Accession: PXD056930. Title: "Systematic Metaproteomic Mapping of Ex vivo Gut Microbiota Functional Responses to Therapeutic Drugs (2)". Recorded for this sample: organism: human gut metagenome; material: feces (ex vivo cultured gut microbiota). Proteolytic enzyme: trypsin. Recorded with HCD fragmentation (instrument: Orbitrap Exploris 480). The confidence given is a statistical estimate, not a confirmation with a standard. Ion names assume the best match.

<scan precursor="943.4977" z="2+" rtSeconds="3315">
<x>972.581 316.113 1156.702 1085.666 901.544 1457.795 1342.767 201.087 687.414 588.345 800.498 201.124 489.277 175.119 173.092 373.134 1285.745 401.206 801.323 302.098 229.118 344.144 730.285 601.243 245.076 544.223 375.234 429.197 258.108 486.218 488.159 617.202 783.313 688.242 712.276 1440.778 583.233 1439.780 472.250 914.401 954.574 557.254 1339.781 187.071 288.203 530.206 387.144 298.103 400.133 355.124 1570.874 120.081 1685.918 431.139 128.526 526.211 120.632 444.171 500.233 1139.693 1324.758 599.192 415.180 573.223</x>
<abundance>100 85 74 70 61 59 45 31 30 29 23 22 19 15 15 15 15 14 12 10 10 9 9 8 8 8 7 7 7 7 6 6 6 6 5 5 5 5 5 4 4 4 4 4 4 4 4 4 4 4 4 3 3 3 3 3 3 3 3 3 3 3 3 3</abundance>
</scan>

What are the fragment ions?
- 175.12: y1
- 288.20: y2
- 375.23: y3
- 489.28: y4
- 588.35: y5
- 687.41: y6
- 800.50: y7
- 901.54: y8
- 972.58: y9
- 1085.67: y10
- 1156.70: y11
- 1285.75: y12
- 1342.77: y13
- 1457.80: y14
- 1570.87: y15
- 201.09: b2
- 316.11: b3
- 429.20: b4
- 544.22: b5
- 601.24: b6
- 730.29: b7
- 801.32: b8
- 914.40: b9
- 472.25: y4-NH3
- 954.57: y9-H2O
- 1324.76: y13-H2O
- 1439.78: y14-H2O
- 1440.78: y14-NH3
- 298.10: b3-H2O
- 526.21: b5-H2O
- 583.23: b6-H2O
- 712.28: b7-H2O
- 783.31: b8-H2O
- 173.09: a2
- 187.07: GE internal
- 201.12: SI internal
- 229.12: DI internal
- 245.08: ED internal
- 258.11: GEA internal
- 302.10: DGE internal
- 344.14: DID internal
- 373.13: DGEA internal
- 415.18: IDGE internal

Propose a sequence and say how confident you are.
{"AEDIDGEALATLVVNSIR": "almost certain"}